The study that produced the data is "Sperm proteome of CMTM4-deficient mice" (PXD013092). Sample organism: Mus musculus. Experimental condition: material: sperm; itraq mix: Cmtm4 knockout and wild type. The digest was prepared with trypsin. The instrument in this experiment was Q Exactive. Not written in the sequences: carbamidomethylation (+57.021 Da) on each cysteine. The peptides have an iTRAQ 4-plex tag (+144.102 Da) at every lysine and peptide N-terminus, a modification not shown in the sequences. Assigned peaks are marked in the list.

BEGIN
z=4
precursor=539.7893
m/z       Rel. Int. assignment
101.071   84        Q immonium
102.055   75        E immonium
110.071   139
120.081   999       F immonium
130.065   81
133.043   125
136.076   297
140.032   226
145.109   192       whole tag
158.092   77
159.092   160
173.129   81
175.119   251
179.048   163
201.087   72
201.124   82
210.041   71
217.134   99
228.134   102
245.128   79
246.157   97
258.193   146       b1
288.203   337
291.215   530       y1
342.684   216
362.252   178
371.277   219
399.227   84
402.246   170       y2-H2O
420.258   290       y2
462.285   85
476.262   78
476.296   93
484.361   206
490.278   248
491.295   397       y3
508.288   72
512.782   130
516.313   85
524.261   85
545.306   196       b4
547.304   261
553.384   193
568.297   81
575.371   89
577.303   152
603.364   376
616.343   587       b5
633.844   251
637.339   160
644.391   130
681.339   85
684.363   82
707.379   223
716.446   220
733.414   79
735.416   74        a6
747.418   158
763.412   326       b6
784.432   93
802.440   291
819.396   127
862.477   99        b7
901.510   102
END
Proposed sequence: ITGEAFVQFASQELAEK
Chance of being right: 99%
Modified residues: only the fixed ones
Molecular formula: C92[13C]6H154N22[15N]2O30
Monoisotopic mass: 2155.1405 Da
Precursor mass error: -5.7 ppm
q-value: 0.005
From protein: Heterogeneous nuclear ribonucleoprotein F (Hnrnpf, Q9Z2X1)
Order not fixed by the main ion series: T2-E4, Q8-L14